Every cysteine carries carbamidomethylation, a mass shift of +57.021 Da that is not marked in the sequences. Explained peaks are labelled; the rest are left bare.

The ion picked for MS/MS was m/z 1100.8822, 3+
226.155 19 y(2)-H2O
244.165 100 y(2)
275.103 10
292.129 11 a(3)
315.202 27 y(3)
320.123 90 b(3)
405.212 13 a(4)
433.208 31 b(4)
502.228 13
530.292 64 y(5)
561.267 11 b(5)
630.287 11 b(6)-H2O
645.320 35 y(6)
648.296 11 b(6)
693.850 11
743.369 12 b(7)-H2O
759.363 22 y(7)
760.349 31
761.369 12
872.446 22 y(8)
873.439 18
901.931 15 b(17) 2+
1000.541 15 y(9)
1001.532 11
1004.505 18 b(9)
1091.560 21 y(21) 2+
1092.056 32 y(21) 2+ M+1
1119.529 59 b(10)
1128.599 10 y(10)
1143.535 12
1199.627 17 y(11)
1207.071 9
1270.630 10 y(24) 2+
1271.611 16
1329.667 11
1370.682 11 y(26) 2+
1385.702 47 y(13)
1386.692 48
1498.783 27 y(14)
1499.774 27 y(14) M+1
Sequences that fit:
  N(deam)GFIQSLKDDPSQSANVLGEAQKLNDSQAPK - 0.98
Monoisotopic mass: 3299.6270 Da
Share of listed intensity explained: 80%
Cleavages seen: 18 of 30
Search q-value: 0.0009
Source protein: Immunoglobulin G-binding protein A (spa, P38507)
Order not shown by the fragments: N1-F3, K8-D9, P11-V17, G19-E20, S27-Q28, P30-K31

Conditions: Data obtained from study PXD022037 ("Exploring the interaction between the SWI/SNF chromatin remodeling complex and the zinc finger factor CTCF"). The analysed material came from Homo sapiens. Recorded for this sample: strain: WiT49; material: cell lysate immunoprecipitate; genotype: CTCF overexpression; treatment: anti-CTCF immunoprecipitation; lysate pretreatment: none. For digestion, trypsin was used. Spectra were recorded on Q Exactive HF using HCD fragmentation.